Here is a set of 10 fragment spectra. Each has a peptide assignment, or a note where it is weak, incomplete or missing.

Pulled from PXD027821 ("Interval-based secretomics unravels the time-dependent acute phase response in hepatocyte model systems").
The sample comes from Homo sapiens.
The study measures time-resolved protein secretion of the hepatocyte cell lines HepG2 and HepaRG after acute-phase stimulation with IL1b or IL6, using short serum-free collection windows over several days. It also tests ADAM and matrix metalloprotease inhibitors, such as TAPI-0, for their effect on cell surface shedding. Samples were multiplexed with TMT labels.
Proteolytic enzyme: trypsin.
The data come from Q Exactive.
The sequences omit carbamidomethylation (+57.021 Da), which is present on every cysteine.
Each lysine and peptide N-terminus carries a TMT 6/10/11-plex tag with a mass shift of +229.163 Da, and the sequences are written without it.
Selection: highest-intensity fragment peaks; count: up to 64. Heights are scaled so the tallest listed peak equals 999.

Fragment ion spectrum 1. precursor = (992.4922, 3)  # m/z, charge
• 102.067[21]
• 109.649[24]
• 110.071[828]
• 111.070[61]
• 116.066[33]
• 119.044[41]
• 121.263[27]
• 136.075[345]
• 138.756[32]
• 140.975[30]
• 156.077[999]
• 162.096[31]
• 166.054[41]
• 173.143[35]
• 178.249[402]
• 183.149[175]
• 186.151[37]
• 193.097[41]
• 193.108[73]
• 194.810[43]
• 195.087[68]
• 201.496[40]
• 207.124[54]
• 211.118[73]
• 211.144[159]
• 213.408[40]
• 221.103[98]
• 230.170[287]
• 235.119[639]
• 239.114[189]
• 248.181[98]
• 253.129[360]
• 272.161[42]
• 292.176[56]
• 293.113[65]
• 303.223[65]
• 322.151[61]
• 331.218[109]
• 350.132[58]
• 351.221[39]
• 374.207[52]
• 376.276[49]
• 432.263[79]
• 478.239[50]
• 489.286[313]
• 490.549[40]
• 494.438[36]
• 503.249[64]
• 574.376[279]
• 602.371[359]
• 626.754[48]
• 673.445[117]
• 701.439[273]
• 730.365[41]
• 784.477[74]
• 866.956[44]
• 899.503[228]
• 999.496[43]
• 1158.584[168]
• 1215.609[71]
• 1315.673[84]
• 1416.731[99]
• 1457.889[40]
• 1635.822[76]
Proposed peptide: unidentified

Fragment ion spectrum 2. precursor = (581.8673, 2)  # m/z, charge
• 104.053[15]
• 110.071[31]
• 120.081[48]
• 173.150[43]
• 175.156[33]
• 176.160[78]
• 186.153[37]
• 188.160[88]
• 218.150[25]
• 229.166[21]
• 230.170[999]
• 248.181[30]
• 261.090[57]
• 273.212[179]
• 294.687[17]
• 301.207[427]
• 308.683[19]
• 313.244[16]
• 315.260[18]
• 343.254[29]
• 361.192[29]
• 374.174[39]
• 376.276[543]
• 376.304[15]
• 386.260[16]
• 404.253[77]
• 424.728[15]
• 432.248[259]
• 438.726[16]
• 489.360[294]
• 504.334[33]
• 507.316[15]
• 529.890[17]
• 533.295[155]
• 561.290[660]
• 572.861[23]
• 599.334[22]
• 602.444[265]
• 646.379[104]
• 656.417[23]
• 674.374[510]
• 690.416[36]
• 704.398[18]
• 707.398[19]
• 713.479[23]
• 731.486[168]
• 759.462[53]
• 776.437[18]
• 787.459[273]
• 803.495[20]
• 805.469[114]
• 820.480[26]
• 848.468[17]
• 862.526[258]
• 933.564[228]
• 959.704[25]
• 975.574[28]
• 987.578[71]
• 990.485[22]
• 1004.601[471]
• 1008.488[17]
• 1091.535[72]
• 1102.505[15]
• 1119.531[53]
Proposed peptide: unidentified

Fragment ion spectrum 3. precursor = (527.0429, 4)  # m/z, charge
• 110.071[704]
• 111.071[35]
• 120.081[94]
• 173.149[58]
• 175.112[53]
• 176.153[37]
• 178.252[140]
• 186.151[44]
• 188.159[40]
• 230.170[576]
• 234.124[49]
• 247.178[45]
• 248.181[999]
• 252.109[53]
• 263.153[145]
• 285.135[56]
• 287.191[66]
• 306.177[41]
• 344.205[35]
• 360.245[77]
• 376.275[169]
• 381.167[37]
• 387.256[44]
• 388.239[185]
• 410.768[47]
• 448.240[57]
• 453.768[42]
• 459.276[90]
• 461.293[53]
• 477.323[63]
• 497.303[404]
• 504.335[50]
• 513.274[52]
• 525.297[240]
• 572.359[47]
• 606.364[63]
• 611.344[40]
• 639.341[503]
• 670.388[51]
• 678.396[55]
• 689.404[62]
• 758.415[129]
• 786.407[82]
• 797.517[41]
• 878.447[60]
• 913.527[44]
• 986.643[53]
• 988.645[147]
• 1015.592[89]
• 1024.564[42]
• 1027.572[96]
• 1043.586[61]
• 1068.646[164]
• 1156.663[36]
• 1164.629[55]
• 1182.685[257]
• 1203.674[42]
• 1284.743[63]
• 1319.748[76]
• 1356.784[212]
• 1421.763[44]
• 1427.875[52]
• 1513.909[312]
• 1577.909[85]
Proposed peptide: none found

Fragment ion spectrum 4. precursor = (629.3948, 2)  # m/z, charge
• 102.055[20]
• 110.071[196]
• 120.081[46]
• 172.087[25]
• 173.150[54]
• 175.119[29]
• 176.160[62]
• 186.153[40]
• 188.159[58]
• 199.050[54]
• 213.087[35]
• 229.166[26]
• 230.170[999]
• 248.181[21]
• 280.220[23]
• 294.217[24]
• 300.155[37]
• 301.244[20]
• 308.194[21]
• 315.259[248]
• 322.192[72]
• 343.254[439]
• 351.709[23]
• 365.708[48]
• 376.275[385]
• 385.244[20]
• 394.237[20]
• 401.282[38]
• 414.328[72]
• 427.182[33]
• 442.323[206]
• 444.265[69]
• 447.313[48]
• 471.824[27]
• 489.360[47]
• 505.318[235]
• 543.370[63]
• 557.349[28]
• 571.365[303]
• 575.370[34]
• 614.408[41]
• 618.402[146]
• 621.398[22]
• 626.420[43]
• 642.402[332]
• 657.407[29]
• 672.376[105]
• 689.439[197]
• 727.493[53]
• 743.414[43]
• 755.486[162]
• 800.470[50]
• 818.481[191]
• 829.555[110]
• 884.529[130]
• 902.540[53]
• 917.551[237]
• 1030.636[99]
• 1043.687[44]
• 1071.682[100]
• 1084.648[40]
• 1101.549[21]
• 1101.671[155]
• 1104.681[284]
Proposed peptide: no peptide assigned

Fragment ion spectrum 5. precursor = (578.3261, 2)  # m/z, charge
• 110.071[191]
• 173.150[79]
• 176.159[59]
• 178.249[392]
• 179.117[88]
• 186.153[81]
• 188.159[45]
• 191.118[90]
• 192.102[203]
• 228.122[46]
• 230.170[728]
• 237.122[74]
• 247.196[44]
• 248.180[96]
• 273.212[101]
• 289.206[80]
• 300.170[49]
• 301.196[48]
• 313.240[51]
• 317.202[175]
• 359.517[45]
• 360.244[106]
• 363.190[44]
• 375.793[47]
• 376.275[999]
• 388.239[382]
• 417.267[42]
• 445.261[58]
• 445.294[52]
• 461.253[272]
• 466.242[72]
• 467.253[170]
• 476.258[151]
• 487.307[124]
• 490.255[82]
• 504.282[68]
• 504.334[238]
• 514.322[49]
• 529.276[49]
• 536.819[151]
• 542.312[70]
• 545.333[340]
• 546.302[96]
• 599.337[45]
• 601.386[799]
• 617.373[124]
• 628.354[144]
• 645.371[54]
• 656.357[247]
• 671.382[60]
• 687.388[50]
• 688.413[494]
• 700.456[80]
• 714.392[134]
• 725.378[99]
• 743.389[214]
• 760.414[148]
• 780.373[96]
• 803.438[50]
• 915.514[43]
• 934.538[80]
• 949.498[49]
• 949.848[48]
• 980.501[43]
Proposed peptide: no reliable match

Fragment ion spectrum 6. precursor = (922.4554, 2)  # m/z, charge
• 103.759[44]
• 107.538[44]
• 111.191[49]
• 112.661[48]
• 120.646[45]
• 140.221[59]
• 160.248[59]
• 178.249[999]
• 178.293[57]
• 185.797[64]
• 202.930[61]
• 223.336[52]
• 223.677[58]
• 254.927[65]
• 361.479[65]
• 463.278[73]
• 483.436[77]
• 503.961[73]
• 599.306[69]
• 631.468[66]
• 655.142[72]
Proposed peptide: unidentified

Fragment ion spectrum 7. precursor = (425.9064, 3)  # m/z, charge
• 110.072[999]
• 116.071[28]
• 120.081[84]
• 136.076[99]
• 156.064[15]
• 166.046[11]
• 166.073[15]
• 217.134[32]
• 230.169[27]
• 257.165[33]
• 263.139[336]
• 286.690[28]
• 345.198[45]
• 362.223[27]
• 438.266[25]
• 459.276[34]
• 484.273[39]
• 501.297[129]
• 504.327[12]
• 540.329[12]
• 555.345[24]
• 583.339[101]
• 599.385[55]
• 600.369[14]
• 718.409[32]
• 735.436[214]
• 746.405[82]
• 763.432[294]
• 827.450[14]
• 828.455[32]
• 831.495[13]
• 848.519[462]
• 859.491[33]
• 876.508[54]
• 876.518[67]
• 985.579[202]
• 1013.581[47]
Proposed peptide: none found

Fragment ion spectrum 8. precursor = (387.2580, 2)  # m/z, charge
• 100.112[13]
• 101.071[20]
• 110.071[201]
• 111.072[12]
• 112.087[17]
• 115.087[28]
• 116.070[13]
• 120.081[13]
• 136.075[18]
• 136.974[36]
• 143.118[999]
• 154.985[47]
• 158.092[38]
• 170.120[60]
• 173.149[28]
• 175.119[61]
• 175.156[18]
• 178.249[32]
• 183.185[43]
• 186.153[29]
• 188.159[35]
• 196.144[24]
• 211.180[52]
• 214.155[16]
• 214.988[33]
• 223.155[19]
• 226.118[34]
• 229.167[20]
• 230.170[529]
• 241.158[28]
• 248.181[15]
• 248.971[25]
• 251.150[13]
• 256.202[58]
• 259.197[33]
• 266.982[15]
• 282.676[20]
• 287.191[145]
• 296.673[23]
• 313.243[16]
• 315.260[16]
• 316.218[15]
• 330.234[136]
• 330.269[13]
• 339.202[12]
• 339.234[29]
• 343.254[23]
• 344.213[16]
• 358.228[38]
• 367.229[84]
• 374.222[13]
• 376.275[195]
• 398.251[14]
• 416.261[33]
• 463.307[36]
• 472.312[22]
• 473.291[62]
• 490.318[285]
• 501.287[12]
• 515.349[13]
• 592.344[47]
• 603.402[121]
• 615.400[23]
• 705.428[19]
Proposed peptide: no reliable match

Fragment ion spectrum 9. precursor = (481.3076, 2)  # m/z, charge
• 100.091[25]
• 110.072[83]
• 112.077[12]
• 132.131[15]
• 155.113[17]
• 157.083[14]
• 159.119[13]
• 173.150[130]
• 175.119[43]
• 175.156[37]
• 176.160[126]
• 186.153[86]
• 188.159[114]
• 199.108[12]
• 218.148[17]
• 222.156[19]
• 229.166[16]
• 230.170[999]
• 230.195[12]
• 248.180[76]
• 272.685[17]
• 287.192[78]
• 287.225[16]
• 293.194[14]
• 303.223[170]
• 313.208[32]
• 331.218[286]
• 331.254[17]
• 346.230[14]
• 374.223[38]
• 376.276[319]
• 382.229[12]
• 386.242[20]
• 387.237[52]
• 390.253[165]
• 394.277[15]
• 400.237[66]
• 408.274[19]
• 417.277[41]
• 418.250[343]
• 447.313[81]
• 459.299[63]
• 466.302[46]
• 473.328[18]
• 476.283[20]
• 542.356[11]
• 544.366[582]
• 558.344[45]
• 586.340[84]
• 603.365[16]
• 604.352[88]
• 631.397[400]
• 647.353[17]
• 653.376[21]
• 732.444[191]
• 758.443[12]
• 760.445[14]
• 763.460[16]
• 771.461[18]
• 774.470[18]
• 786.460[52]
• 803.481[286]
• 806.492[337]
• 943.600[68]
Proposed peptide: unidentified

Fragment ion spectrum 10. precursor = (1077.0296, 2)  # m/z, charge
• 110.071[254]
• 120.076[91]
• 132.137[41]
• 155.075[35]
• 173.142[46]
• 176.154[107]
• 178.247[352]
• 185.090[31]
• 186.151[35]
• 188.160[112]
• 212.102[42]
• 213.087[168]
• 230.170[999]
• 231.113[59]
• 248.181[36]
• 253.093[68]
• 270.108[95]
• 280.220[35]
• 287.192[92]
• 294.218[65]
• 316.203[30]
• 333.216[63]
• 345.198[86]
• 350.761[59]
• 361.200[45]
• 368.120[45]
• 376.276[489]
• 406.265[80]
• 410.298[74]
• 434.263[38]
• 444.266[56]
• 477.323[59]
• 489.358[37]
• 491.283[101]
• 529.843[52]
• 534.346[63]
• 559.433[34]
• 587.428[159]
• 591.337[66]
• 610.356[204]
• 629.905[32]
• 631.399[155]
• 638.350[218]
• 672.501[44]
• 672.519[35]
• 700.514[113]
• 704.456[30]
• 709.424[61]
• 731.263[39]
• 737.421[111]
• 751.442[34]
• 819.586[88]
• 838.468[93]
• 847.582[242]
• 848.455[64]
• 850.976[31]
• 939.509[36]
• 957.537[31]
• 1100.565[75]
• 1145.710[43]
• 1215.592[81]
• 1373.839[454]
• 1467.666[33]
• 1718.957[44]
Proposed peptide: unknown